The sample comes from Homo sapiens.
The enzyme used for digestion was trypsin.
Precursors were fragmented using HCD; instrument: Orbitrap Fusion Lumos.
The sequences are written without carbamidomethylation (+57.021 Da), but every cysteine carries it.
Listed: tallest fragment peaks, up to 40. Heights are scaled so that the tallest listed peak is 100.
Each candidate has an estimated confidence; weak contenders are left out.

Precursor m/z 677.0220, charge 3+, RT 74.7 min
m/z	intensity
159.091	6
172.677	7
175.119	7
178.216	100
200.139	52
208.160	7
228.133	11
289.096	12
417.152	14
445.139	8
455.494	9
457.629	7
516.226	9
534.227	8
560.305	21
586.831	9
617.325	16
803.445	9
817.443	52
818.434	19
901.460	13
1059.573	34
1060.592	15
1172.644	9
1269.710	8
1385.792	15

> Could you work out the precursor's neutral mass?
The value is 2028.044 Da, the product of (m/z − 1.00728) and 3.

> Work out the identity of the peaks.
y1+: 175.119
y5+: 617.325
y7+: 817.443
y8+: 1059.573
y9+: 1172.644
y9++: 586.831
y11+: 1385.792
y14++: 901.460
b2+: 228.133
b4+: 516.226
a2+: 200.139
CQ internal: 289.096
CQQ internal: 417.152

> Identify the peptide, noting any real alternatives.
#1 NICQQVNIK[GG]SLEDVVR [0.99]

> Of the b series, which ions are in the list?
b2 and b4.

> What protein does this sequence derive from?
Eukaryotic translation initiation factor 3 subunit A (EIF3A, Q14152), residues 76 to 91.